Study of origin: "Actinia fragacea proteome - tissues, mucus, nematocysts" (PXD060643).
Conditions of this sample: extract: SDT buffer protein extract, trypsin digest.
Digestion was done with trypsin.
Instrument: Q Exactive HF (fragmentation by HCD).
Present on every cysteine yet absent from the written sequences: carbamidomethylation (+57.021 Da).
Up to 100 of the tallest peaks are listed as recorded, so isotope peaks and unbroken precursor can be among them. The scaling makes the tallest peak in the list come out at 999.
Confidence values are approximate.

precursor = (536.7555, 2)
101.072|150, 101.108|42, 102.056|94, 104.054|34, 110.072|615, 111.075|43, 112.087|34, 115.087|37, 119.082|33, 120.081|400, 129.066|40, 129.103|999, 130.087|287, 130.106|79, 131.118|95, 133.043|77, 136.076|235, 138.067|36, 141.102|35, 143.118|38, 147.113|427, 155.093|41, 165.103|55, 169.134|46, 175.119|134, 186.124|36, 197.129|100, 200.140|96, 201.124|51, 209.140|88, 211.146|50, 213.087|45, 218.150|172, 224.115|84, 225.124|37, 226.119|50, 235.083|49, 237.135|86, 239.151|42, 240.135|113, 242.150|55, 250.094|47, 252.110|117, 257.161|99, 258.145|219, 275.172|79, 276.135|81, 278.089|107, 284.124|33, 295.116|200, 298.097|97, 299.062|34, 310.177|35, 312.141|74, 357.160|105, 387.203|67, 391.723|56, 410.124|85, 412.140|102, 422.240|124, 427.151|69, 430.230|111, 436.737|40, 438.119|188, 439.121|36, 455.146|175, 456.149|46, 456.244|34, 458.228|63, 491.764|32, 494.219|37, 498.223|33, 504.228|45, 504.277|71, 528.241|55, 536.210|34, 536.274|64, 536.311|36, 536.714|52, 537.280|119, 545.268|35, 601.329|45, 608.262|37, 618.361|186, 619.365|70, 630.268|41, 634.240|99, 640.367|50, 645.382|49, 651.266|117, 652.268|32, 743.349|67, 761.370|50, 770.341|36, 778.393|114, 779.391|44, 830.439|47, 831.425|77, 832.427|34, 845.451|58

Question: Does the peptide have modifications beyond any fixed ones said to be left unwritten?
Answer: Yes; carbamylation on the N-terminus.

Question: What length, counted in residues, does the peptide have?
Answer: Residues: 8.

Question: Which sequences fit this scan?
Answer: {"[Carbamyl]-NHCPVFQK": "85%"}

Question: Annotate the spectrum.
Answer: [(101.07, "Imm-Q"), (101.11, "Imm-K"), (110.07, "Imm-H"), (111.08, "Imm-H isotope"), (120.08, "Imm-F"), (129.10, "y1-H2O"), (130.09, "y1-NH3"), (130.11, "y1-H2O isotope"), (133.04, "Imm-C(cam)"), (147.11, "y1"), (257.16, "y2-H2O"), (258.15, "y2-NH3"), (275.17, "y2"), (278.09, "b2-NH3"), (295.12, "b2"), (357.16, "internal CPV"), (422.24, "y3"), (427.15, "a3"), (438.12, "b3-NH3"), (439.12, "b3-NH3 isotope"), (455.15, "b3"), (456.15, "b3 isotope"), (458.23, "y7++"), (494.22, "internal HCPV"), (504.23, "internal CPVF"), (504.28, "y4-NH3"), (528.24, "parent-NH3++"), (601.33, "y5-NH3"), (618.36, "y5"), (619.37, "y5 isotope"), (634.24, "b5-NH3"), (651.27, "b5"), (652.27, "b5 isotope"), (761.37, "y6-NH3"), (778.39, "y6"), (779.39, "y6 isotope")]

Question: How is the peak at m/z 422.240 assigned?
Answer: m/z 422.240 is due to y3, that is, the last 3 residues (FQK), charge 1+.

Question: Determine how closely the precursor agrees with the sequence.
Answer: m/z (calc) = 536.7533; error = +4.1 ppm.